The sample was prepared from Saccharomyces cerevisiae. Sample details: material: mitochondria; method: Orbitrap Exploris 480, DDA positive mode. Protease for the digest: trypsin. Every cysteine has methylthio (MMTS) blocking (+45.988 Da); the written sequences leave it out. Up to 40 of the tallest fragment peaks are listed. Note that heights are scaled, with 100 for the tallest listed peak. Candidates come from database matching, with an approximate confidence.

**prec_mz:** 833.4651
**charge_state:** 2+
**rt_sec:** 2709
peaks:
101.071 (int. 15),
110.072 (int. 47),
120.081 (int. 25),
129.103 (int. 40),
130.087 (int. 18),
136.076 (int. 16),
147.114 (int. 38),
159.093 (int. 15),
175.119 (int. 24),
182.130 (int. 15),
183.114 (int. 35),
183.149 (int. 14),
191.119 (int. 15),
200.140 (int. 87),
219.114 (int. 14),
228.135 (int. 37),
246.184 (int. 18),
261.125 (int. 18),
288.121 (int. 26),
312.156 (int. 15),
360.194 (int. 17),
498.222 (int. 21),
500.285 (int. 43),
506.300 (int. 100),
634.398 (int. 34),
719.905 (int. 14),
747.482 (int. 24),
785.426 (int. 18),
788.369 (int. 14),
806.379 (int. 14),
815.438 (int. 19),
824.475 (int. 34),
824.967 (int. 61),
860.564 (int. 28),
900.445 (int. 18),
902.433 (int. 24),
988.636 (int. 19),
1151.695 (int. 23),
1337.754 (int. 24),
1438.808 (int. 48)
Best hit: QVTGEYQLLKPYVK (prob. 99%)
Modified residues: none
Chemical formula: C78H124N18O22
Theoretical neutral mass: 1664.9138 Da
From protein: Small ribosomal subunit protein mS46 (RSM28, Q03430)
Species: Saccharomyces cerevisiae
Measured neutral mass: 1664.916 Da
Order not fixed by the main ion series: Q1-V2, G4-E5, P11-Y12
Peak identities:
ion	m/z
a1	101.071
y1-H2O	129.103
y1-NH3	130.087
Imm-Y	136.076
y1	147.114
a2	200.140
b2	228.135
y2	246.184
int PY	261.125
int TGE	288.121
b3-NH3	312.156
int PYV	360.194
b5-NH3	498.222
y4	506.300
y5	634.398
y12^2+	719.905
y6	747.482
b7-H2O	788.369
b7	806.379
precursor-H2O^2+	824.475
precursor-NH3^2+	824.967
y7	860.564
b8-NH3	902.433
y8	988.636
y9	1151.695
y11	1337.754
y12	1438.808